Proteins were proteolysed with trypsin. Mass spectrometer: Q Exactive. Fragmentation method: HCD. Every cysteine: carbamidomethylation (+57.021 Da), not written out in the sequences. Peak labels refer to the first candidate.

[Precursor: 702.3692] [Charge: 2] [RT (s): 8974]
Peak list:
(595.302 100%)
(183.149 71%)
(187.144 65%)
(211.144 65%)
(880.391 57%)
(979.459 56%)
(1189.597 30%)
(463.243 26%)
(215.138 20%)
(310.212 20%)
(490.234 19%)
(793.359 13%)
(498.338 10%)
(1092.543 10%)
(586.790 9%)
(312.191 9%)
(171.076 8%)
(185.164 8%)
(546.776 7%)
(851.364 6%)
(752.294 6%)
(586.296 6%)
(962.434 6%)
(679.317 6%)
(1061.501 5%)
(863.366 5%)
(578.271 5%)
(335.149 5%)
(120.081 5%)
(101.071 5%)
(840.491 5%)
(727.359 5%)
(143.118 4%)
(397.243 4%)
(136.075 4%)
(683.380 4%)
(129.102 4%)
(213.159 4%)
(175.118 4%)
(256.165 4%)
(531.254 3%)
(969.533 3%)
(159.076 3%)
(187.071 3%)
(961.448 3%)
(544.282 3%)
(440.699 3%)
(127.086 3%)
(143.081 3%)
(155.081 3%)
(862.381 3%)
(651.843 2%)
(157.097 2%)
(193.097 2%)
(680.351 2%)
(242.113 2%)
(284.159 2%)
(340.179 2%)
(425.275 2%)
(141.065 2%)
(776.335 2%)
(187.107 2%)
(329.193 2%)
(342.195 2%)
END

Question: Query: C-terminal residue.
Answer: K, that is, lysine.

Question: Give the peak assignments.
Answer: 463.243 (y3), 578.271 (y4), 679.317 (y5), 793.359 (y6), 880.391 (y7), 440.699 (y7^2+), 979.459 (y8), 490.234 (y8^2+), 1092.543 (y9), 546.776 (y9^2+), 1189.597 (y10), 595.302 (y10^2+), 651.843 (y11^2+), 215.138 (b2), 312.191 (b3), 425.275 (b4), 129.102 (y1-18), 776.335 (y6-17), 862.381 (y7-18), 863.366 (y7-17), 961.448 (y8-18), 962.434 (y8-17), 586.296 (y10-18^2+), 586.790 (y10-17^2+), 187.144 (a2), 183.149 (internal LP-28), 185.164 (internal IV-28), 187.107 (internal VS), 211.144 (internal LP), 213.159 (internal IV), 310.212 (internal PIV), 397.243 (internal PIVS)

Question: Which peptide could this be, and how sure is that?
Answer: TLPIVSNTDCRK
Match probability: 0.99

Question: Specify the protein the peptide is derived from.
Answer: Chymotrypsinogen B (P00767, Bos taurus), residues 159 to 170.